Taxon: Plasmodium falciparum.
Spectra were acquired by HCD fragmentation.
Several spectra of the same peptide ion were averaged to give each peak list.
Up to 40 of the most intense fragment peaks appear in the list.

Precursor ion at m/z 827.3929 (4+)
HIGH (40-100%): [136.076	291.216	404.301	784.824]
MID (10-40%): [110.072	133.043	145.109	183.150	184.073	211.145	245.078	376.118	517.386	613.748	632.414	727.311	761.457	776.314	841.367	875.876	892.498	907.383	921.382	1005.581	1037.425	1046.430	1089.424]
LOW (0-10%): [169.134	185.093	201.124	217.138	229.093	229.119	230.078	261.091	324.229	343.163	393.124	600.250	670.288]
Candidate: [iTRAQ4plex]-NNNNEDEDHLNDLC[Carbamidomethyl]YSPLLMEDIIK[iTRAQ4plex]
Estimated confidence: 0.99
Modified residues: an iTRAQ 4-plex tag on the N-terminus, carbamidomethylation on C14 and an iTRAQ 4-plex tag on K25
Calculated monoisotopic mass: 3305.5424 Da
Share of listed intensity explained: 91%
Bonds covered: 15 of 24
Stretches of unproven order: N1-D8, Y15-S16, P17-L18
Fragment matches: imm(H) at 110.072, imm(C(cam)) at 133.043, imm(Y) at 136.076, cleaved tag at 145.109, internal PL-CO at 183.150, internal SP at 185.093, internal DL-CO at 201.124, internal PL at 211.145, internal NN at 229.093, internal DL at 229.119, internal ND at 230.078, internal ED at 245.078, internal ME at 261.091, y1+ at 291.216, internal PLL at 324.229, internal LND at 343.163, internal MED at 376.118, y2+ at 404.301, y3+ at 517.386, b9++ at 613.748, y4+ at 632.414, b10++ at 670.288, b11++ at 727.311, y5+ at 761.457, b12-NH3++ at 776.314, b12++ at 784.824, b13++ at 841.367, y6+ at 892.498, b14++ at 921.382, y7+ at 1005.581, b16-H2O++ at 1037.425, b16++ at 1046.430, b8+ at 1089.424